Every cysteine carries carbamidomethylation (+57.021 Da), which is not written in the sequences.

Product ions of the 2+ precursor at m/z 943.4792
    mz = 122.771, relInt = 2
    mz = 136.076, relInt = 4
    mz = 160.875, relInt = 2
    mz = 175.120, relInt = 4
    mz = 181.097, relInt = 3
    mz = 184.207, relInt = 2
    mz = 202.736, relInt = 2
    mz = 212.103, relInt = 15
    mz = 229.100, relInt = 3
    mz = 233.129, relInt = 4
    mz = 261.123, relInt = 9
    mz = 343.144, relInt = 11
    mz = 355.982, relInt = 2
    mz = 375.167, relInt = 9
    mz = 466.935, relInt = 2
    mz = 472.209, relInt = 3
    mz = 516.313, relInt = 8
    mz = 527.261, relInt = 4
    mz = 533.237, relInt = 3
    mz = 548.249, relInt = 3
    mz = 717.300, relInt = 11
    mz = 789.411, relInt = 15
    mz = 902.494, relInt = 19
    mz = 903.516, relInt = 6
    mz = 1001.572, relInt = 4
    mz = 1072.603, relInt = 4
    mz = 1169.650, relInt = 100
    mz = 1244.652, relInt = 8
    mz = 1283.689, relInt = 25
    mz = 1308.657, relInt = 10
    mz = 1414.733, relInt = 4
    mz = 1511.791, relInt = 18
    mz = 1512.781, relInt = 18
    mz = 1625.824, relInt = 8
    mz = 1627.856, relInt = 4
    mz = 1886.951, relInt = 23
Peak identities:
1169.650 y11+
1283.689 y12+
902.494 y8+
1511.791 y14+
789.411 y7+
212.103 int. PN
343.144 int. NPM
717.300 b6+
375.167 b3+
261.123 b2+
516.313 y4+
1625.824 y15+
136.076 Y immonium
233.129 a2+
175.120 y1+
1072.603 y10+
1001.572 y9+
1414.733 y13+
229.100 int. PM
Putative peptide: YPNPMNPAVIGTDVIER (99%)
Mass error: +1.8 ppm
Matched intensity: 74%
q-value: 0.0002
Measured neutral mass: 1884.944 Da
Residues whose order the peaks leave open: Y1-P2, G11-D13, V14-E16

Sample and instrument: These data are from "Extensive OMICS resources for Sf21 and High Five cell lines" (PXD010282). Organisms in this study: Spodoptera frugiperda and Trichoplusia ni. The sample: strain: High Five; material: cells; extract: tryptic peptides, high pH reversed-phase prefractionated; method: MaxQuant Andromeda peak list, HCD FTMS. For digestion, trypsin was used. Fragment m/z values are singly charged equivalents where a charge could be assigned, and as recorded otherwise.